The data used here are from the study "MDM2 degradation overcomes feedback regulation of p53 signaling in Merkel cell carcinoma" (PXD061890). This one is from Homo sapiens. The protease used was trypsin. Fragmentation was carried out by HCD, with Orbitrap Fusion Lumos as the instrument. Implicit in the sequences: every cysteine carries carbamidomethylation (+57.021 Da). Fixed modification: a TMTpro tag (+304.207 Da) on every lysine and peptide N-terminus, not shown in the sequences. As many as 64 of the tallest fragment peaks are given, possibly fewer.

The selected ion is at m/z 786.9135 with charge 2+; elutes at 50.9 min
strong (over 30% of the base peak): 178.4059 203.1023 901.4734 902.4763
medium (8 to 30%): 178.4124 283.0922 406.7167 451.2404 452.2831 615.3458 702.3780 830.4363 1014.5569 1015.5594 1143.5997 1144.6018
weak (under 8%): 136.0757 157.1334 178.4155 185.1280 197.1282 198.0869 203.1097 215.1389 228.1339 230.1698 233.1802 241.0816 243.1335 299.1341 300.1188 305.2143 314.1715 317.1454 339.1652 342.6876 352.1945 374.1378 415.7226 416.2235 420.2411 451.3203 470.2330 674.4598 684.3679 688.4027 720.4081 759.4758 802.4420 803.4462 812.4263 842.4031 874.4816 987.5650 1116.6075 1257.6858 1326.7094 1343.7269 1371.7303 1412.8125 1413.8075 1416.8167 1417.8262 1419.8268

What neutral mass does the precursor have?
In daltons, 1571.812, from (m/z − 1.00728) × 2.

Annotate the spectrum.
203.1023 -> y2 +PS; 317.1454 -> y3 +N; 452.2831 -> b1 +F; 615.3458 -> b2 +Y; 702.3780 -> b3 +S; 830.4363 -> b4 +Q; 901.4734 -> b5 +A; 1014.5569 -> b6 +I; 1143.5997 -> b7 +E; 299.1341 -> y3-H2O; 300.1188 -> y3-NH3; 684.3679 -> b3-H2O; 812.4263 -> b4-H2O; 802.4420 -> a4; 314.1715 -> int AIE; 136.0757 -> Y immonium; 305.2143 -> intact tag; 803.4462 -> a4 isotope

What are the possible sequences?
FYSQAIELNPS [99%]